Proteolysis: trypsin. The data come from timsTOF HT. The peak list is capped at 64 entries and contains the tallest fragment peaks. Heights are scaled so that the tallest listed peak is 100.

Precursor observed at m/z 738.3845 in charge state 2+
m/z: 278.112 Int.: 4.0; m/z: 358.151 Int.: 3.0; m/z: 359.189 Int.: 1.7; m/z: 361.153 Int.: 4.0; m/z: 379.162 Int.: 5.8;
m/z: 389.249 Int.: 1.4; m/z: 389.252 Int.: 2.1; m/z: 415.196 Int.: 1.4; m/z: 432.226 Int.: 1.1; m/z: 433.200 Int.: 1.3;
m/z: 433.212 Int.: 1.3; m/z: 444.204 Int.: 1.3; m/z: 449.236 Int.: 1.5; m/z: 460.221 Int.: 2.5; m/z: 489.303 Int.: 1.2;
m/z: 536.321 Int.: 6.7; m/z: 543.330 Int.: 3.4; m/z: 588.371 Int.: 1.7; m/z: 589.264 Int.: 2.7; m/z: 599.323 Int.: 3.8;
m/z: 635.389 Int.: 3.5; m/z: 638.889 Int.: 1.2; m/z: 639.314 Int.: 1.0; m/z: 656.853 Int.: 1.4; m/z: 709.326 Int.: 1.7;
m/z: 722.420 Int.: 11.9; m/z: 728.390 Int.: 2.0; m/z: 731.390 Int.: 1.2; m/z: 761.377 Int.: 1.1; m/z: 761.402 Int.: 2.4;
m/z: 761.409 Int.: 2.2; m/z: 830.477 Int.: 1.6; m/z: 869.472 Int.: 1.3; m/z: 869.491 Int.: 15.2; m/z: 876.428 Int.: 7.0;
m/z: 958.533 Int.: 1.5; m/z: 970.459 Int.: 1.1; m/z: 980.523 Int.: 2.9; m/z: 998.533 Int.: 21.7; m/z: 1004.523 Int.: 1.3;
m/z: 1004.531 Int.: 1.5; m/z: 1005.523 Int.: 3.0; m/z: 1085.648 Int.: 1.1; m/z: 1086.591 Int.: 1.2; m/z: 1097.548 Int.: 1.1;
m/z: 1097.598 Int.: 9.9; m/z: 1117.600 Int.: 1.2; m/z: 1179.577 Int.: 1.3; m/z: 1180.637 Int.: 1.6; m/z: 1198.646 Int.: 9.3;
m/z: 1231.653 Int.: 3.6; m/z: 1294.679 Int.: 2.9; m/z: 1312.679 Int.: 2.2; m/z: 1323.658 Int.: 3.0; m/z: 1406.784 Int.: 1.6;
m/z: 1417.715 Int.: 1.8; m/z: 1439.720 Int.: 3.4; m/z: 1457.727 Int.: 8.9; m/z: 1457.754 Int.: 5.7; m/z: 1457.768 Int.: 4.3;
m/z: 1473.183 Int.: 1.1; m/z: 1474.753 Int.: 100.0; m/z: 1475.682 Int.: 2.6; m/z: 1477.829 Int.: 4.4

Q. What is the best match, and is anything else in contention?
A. YNTVEFSVFGGKK
Probability: 99%
Lower-ranked matches: none

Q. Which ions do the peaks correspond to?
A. 278.112 b2; 361.153 b3-H2O; 379.162 b3; 389.252 y4; 460.221 b4-H2O; 536.321 y5; 589.264 b5-H2O; 635.389 y6; 656.853 y12(2+); 722.420 y7; 869.491 y8; 980.523 y9-H2O; 998.533 y9; 1097.598 y10; 1180.637 y11-H2O; 1198.646 y11; 1294.679 y12-H2O

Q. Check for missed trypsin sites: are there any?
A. n = 1; after K12.

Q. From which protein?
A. Acyloxyacyl hydrolase (D1632_14040, A0A3M7L7X8), residues 222 to 234.